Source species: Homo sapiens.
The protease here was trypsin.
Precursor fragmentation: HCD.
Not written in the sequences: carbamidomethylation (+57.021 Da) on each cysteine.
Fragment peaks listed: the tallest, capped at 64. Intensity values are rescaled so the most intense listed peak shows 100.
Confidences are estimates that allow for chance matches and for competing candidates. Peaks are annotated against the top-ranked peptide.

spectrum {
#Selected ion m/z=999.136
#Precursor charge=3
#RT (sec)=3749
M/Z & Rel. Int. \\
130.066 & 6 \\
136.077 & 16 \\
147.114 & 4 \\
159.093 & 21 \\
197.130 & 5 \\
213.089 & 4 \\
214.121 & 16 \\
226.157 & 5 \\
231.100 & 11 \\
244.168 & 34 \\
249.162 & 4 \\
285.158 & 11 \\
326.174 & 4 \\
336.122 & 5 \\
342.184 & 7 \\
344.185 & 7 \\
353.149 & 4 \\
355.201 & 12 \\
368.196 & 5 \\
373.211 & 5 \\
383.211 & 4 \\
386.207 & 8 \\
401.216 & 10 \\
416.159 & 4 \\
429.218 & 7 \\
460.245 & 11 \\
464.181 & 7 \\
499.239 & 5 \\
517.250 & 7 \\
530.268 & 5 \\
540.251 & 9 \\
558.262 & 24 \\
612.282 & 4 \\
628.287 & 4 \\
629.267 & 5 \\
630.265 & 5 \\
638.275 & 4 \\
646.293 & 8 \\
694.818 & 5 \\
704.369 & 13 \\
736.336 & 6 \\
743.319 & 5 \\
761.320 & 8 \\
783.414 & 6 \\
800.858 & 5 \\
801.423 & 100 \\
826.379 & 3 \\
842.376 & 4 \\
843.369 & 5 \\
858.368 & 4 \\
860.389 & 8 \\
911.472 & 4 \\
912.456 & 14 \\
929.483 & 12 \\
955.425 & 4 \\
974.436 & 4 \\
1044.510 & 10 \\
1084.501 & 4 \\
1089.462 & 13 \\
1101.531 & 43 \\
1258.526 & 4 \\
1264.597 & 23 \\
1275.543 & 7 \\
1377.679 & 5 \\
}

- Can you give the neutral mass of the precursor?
  In daltons, 2994.386, from (m/z − 1.00728) × 3.

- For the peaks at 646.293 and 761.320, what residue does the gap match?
  The separation is 115.027, consistent with aspartate (D) at residue mass 115.027.

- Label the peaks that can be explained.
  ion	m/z
Y immonium	136.077
y1	147.114
W immonium	159.093
int TE-H2O	213.089
b2	214.121
y2-H2O	226.157
int TE	231.100
y2	244.168
b3	285.158
int LTE-H2O	326.174
int YGD	336.122
int PPF	342.184
int LTE	344.185
y3-H2O	355.201
b4-H2O	368.196
y3	373.211
b4	386.207
y7²⁺	401.216
int NDW	416.159
int PPFS	429.218
y4	460.245
int YGDQ	464.181
b5-H2O	499.239
b5	517.250
int WLTE	530.268
int PPFSE	558.262
b6-H2O	628.287
b6-NH3	629.267
b6	646.293
y6	704.369
b7	761.320
y7-H2O	783.414
y7	801.423
b8-H2O	842.376
b8-NH3	843.369
b8	860.389
y8-H2O	911.472
y8-NH3	912.456
y8	929.483
b9	974.436
y9	1044.510
y10-NH3	1084.501
b10	1089.462
y10	1101.531
b11-NH3	1258.526
y11	1264.597
b11	1275.543
y12	1377.679

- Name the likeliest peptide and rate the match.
  VNATMEDVNDWLTELYGDQPPFSEPK - secure, 99%